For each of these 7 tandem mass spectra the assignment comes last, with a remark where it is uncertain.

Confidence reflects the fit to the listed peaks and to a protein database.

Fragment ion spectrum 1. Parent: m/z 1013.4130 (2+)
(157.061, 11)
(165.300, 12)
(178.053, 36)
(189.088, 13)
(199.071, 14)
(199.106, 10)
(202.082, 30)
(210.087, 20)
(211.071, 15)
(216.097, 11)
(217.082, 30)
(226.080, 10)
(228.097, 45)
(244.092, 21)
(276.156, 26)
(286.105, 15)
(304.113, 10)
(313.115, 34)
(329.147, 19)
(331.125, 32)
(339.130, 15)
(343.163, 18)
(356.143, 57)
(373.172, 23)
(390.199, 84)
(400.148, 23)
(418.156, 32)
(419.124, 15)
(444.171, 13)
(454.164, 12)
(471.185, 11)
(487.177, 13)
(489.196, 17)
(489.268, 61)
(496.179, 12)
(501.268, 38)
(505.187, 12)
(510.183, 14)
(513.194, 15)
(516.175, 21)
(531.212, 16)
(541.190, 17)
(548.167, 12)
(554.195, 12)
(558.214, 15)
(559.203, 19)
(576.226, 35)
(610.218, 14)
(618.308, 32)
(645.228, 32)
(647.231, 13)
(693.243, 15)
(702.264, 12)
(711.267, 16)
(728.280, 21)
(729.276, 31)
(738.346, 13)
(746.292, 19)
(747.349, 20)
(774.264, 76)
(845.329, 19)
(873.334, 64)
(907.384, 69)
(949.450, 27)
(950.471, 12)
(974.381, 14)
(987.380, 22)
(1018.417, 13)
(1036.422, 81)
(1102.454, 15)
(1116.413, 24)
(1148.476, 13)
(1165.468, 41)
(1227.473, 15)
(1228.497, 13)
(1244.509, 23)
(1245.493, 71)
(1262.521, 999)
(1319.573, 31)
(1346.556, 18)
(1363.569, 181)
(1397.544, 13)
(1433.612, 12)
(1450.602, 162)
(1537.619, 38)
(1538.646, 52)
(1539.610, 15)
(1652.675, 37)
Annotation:
y2+ 276.156
y3+ 390.199
y4+ 489.268
y5+ 618.308
y6+ 747.349
y7+ 907.384
y8+ 1036.422
y9+ 1165.468
y10+ 1262.521
y11+ 1363.569
y12+ 1450.602
y13+ 1537.619
b5+ 489.196
b6+ 576.226
y3-NH3+ 373.172
y8-H2O+ 1018.417
y10-H2O+ 1244.509
y10-NH3+ 1245.493
y11-NH3+ 1346.556
b3-H2O+ 228.097
b5-H2O+ 471.185
b6-H2O+ 558.214
b6-NH3+ 559.203
b8-H2O+ 746.292
int(ST) 189.088
int(SE-H2O) 199.071
int(TP) 199.106
int(NS) 202.082
int(EN-CO) 216.097
int(SE) 217.082
int(EN-H2O) 226.080
int(EN) 244.092
int(SSE-H2O) 286.105
int(SSE) 304.113
int(SEN-H2O) 313.115
int(SEN) 331.125
int(EVN) 343.163
int(PEE) 356.143
int(SSEN) 418.156
int(EEC[Carbamidomethyl]) 419.124
int(PEEC[Carbamidomethyl]) 516.175
int(EEC[Carbamidomethyl]E) 548.167
int(PEEC[Carbamidomethyl]EE) 774.264
Matches: {"ASSENSSTPEEC[Carbamidomethyl]EEVNEK": "very high, 99%"}
Mods: carbamidomethylation on C12 | Molecular formula: C78H124N22O39S | Monoisotopic mass: 2024.8117 Da | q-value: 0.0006 | Species: Mus musculus

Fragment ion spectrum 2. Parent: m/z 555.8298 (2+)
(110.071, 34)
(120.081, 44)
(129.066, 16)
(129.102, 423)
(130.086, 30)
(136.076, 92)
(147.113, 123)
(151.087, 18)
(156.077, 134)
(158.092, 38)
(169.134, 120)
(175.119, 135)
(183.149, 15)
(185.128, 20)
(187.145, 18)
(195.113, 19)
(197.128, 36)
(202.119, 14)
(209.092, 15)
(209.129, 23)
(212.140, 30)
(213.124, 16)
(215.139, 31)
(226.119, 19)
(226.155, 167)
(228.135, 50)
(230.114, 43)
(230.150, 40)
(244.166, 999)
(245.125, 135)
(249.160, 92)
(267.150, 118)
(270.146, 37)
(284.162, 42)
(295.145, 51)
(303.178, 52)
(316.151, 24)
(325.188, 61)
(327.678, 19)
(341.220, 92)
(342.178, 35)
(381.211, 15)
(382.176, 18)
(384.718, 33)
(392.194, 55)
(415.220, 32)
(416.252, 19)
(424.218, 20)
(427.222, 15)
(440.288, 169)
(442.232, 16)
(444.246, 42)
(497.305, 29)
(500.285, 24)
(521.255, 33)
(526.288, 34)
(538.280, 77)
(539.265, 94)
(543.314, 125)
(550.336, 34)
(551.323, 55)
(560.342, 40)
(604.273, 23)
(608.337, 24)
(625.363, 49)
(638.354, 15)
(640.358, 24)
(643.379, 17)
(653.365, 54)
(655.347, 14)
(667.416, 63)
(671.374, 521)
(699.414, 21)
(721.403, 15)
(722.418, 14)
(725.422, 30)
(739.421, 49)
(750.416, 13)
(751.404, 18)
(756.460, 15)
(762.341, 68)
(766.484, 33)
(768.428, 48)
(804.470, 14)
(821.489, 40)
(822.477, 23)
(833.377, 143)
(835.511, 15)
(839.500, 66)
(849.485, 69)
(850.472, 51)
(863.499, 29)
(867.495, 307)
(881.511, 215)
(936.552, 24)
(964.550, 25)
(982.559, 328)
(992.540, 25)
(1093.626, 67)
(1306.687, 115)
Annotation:
y1+ 147.113
y2+ 244.166
y4+ 440.288
y6+ 667.416
y7+ 766.484
y8+ 881.511
y9+ 982.559
b2+ 230.150
b4+ 444.246
b5+ 543.314
b6+ 671.374
b7+ 768.428
b7++ 384.718
b8+ 867.495
b9+ 964.550
y1-H2O+ 129.102
y1-NH3+ 130.086
y2-H2O+ 226.155
y5-NH3+ 551.323
y8-H2O+ 863.499
b2-H2O+ 212.140
b2-NH3+ 213.124
b4-NH3+ 427.222
b5-NH3+ 526.288
b6-H2O+ 653.365
b6-NH3++ 327.678
b7-H2O+ 750.416
b7-NH3+ 751.404
b8-H2O+ 849.485
b8-NH3+ 850.472
a4+ 416.252
a6+ 643.379
a8+ 839.500
a9+ 936.552
int(PV-CO) 169.134
int(PV) 197.128
int(QP) 226.119
int(VQ) 228.135
int(TS[Formyl]V) 316.151
int(VQP) 325.188
int(TS[Formyl]VV) 415.220
int(S[Formyl]VVQ) 442.232
Matches: {"KTS[Formyl]VVQPVPK": "high, 90%"}
Mods: formylation on S3 | Molecular formula: C50H87N13O15 | Monoisotopic mass: 1109.6445 Da | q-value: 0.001 | Species: Mus musculus

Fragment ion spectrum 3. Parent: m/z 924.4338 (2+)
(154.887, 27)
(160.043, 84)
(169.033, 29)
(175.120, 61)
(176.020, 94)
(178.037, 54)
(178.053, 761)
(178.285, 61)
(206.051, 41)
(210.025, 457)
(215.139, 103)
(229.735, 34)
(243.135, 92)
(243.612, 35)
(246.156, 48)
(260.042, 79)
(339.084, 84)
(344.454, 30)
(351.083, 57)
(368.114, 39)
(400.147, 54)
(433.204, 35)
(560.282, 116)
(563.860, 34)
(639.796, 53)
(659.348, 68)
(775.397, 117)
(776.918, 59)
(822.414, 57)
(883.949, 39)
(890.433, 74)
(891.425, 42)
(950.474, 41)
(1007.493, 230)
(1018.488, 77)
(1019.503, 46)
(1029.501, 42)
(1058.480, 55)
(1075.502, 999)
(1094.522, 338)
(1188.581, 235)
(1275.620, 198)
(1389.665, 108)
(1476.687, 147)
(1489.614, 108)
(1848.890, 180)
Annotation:
y1+ 175.120
y3+ 433.204
y6+ 775.397
y7+ 890.433
y8+ 1018.488
y9+ 1075.502
y10+ 1188.581
y11+ 1275.620
y12+ 1389.665
y13+ 1476.687
b2+ 243.135
y9-NH3+ 1058.480
a2+ 215.139
Matches: {"LEESNSIGQDQTLT[Formyl]ER": "moderate, 80%", "LEESNSIGQDQT[Formyl]LTER": "very low, 5%"}
The site of the modification is ambiguous.
Species: Mus musculus

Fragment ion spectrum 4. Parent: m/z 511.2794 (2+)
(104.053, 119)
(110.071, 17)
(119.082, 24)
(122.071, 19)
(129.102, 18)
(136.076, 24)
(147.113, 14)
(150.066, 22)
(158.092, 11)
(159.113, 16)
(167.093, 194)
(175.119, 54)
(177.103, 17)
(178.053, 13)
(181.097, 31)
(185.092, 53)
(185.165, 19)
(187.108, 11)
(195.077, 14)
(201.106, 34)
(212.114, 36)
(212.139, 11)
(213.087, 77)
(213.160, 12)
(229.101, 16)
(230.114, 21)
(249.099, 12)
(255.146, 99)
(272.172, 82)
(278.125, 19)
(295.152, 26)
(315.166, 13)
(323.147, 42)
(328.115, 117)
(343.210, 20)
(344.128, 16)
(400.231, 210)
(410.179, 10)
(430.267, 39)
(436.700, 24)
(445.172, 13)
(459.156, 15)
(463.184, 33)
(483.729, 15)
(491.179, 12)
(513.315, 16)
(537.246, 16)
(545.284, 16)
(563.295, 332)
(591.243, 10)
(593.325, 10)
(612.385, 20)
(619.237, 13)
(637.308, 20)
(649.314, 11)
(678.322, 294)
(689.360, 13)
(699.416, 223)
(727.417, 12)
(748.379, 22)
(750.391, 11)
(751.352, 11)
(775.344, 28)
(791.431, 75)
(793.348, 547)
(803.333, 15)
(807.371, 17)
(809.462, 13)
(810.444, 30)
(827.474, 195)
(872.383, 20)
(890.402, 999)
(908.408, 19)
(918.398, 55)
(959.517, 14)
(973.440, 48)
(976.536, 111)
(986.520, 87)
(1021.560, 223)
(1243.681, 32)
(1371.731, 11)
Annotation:
y1+ 175.119
y2+ 272.172
y4+ 513.315
y5+ 612.385
y6+ 699.416
y7+ 827.474
b2+ 323.147
b3+ 410.179
b5+ 637.308
b6+ 750.391
y1-NH3+ 158.092
y2-NH3+ 255.146
y7-H2O+ 809.462
y7-NH3+ 810.444
a1+ 167.093
a2+ 295.152
precursor+ 1021.560
int(QSV) 315.166
Imm-H 110.071
Matches: {"H[Carbamidomethyl]QSVQLPR": "low, 45%", "[Carbamidomethyl]-HQSVQLPR": "low, 45%"}
The site of the modification is ambiguous.
Species: Mus musculus

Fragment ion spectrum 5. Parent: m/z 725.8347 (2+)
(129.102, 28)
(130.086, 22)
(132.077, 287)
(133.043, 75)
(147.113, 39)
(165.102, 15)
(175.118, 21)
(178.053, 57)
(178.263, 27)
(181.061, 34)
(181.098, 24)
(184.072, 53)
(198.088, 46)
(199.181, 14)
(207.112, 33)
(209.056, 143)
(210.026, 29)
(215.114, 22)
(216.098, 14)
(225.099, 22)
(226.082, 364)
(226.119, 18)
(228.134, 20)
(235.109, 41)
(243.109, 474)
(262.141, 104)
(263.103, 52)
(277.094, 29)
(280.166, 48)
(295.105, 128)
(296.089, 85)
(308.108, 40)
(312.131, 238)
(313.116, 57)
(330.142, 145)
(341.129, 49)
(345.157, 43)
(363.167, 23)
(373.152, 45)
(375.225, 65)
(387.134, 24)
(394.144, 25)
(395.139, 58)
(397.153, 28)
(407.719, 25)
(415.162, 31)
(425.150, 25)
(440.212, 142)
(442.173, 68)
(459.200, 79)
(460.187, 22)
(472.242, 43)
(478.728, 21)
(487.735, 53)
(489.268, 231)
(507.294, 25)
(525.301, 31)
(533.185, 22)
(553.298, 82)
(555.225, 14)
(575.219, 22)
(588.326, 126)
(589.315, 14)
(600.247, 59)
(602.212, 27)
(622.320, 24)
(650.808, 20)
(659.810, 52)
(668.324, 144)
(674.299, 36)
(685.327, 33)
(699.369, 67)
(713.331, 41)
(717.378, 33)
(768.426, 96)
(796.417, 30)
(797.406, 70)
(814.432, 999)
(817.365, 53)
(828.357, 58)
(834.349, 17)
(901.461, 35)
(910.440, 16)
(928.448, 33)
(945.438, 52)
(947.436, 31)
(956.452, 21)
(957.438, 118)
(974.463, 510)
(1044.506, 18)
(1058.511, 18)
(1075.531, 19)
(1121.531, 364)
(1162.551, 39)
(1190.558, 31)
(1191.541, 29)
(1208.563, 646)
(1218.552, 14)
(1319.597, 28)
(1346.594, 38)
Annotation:
y1+ 147.113
y2+ 262.141
y3+ 375.225
y4+ 489.268
y6+ 717.378
y7+ 814.432
y7++ 407.719
y8+ 974.463
y8++ 487.735
y9+ 1121.531
y10+ 1208.563
b2+ 243.109
b3+ 330.142
y1-H2O+ 129.102
y1-NH3+ 130.086
y4-NH3+ 472.242
y6-H2O+ 699.369
y7-H2O+ 796.417
y7-NH3+ 797.406
y8-H2O+ 956.452
y8-NH3+ 957.438
y8-H2O++ 478.728
y10-H2O+ 1190.558
y10-NH3+ 1191.541
y11-NH3+ 1319.597
y11-H2O++ 659.810
b2-H2O+ 225.099
b2-NH3+ 226.082
b3-H2O+ 312.131
b3-NH3+ 313.116
b4-H2O+ 459.200
b4-NH3+ 460.187
a2+ 215.114
int(QS-H2O) 198.088
int(SF-CO) 207.112
int(QS) 216.098
int(NL) 228.134
int(SF) 235.109
int(FC[Carbamidomethyl]) 308.108
int(QSF-H2O) 345.157
int(QSF) 363.167
int(C[Carbamidomethyl]PT[Formyl]) 387.134
int(SFC[Carbamidomethyl]) 395.139
int(PT[Formyl]VN) 440.212
int(PT[Formyl]VNL) 553.298
int(PT[Formyl]VNLD) 668.324
Imm-C(cam) 133.043
Matches: {"NQSFC[Carbamidomethyl]PT[Formyl]VNLDK": "high, 90%"}
Mods: carbamidomethylation on C5 and formylation on T7 | Molecular formula: C61H95N17O22S | Monoisotopic mass: 1449.6558 Da | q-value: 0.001 | Species: Mus musculus

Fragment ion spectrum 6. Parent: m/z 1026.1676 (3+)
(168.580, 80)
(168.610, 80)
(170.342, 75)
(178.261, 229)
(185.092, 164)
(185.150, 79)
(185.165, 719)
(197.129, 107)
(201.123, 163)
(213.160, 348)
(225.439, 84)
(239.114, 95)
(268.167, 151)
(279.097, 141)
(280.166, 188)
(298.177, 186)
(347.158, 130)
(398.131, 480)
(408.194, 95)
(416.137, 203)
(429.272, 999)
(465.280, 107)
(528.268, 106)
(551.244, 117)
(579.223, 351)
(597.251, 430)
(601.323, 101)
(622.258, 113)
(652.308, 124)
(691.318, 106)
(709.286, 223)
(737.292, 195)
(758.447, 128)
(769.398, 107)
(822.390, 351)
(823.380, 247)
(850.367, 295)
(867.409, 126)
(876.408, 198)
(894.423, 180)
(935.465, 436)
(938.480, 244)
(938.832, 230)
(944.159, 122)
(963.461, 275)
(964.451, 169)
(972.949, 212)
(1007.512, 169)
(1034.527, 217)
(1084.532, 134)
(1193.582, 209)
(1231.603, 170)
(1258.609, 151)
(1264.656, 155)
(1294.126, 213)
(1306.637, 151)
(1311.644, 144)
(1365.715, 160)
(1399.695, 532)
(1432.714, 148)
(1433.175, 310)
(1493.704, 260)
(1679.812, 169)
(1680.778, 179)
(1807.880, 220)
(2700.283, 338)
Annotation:
y5+ 622.258
y6+ 709.286
y7+ 822.390
y8+ 935.465
y9+ 1034.527
y13+ 1493.704
y15+ 1679.812
y16+ 1807.880
y17++ 972.949
y21++ 1193.582
b2+ 213.160
b6+ 691.318
y17-NH3++ 964.451
y19-H2O++ 1084.532
a2+ 185.165
Matches: {"VLYDAEISQIHQSVTDT[Formyl]NVILSMDNSR": "very low, 20%", "VLYDAEISQIHQSVT[Formyl]DTNVILSMDNSR": "very low, 15%"}
The site of the modification is ambiguous.

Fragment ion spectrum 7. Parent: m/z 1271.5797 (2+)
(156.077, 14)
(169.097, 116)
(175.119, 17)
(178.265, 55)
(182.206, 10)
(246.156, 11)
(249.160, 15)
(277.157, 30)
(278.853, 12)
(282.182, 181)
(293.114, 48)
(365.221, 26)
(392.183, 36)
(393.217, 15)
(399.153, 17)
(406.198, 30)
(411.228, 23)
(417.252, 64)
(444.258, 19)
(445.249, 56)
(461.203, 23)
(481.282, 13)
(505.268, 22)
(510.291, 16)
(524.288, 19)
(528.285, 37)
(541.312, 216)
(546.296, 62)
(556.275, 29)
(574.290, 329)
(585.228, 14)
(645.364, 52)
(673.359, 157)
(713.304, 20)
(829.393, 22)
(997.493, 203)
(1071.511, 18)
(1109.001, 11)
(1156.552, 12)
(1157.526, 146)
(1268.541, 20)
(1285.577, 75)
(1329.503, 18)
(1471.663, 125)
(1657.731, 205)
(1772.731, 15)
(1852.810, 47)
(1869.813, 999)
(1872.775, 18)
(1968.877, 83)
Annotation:
y1+ 175.119
y2+ 246.156
y4+ 444.258
y5+ 541.312
y7+ 829.393
y9+ 997.493
y10+ 1157.526
y11+ 1285.577
y12+ 1471.663
y14+ 1657.731
y16+ 1869.813
y17+ 1968.877
b2+ 169.097
b3+ 282.182
b4+ 445.249
b5+ 574.290
b6+ 673.359
b10+ 1071.511
y5-NH3+ 524.288
y11-NH3+ 1268.541
b5-H2O+ 556.275
a4+ 417.252
a5+ 546.296
a6+ 645.364
int(LY-CO) 249.160
int(LY) 277.157
int(YE) 293.114
int(YEV) 392.183
int(PDGE) 399.153
int(LYE) 406.198
int(LYEV) 505.268
Matches: {"PALYEVPDGEWQC[Carbamidomethyl]PAC[Carbamidomethyl]QPPTAR": "very high, 99%"}
Mods: carbamidomethylation on C13 and carbamidomethylation on C16 | Molecular formula: C111H164N30O35S2 | Monoisotopic mass: 2541.1417 Da | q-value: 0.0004 | Species: Mus musculus

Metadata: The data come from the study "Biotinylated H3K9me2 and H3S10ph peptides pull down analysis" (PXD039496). Sample from Mus musculus. Mouse spermatogonial stem cells were differentiated in vitro for 48 h by co-culture with testicular somatic cells, and lysates were used for pull-down with biotinylated histone H3 peptides. Unmodified H3, H3K9me2 and H3S10ph peptide baits (three replicates each) were compared to identify modification-specific binding proteins. Proteolysis was carried out with trypsin. Data were collected on Orbitrap Fusion Lumos. Processing: isotope clusters collapsed and converted to charge 1; other peaks left as measured.